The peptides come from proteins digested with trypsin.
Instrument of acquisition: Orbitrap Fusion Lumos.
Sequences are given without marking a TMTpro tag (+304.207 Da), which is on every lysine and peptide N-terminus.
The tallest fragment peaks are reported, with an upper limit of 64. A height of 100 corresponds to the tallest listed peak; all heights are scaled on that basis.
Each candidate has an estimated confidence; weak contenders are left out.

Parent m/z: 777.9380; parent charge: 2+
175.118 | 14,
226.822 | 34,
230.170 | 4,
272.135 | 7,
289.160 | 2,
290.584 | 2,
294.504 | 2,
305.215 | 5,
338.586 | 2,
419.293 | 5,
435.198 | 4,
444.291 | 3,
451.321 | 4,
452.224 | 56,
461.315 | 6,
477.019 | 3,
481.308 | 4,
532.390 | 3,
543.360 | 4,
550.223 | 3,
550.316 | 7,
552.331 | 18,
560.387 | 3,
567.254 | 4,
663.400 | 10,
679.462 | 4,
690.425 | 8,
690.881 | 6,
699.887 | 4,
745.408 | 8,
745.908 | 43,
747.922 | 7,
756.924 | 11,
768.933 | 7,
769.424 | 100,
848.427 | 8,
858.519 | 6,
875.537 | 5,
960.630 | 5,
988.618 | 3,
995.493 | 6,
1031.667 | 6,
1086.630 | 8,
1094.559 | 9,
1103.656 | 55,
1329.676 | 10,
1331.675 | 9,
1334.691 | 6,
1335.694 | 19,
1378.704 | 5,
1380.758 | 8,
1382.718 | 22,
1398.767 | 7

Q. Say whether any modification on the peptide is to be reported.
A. Nope.

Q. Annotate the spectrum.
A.
y1 175.118
y2 289.160
y3 452.224
y4 567.254
y7 848.427
y8 995.493
y9 1094.559
b1 461.315
b2 560.387
b5 875.537
b6 988.618
b7 1103.656
b7^2 552.331
b9 1380.758
b9^2 690.881
y2-NH3 272.135
y3-NH3 435.198
y4-NH3 550.223
b2-NH3 543.360
b3-NH3 690.425
b5-NH3 858.519
b7-NH3 1086.630
a2 532.390
a3 679.462
a6 960.630
precursor-H2O^2 768.933
precursor-NH3^2 769.424
intact tag 305.215

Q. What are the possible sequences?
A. {"RVFPAIDYNR": "near certain"}

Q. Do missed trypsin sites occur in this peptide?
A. 1 (after R1).

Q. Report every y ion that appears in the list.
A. y1, y2, y3, y4, y7, y8 and y9.

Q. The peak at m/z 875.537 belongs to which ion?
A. m/z 875.537 is identified as b5, representing the first 5 residues (RVFPA), charge 1+.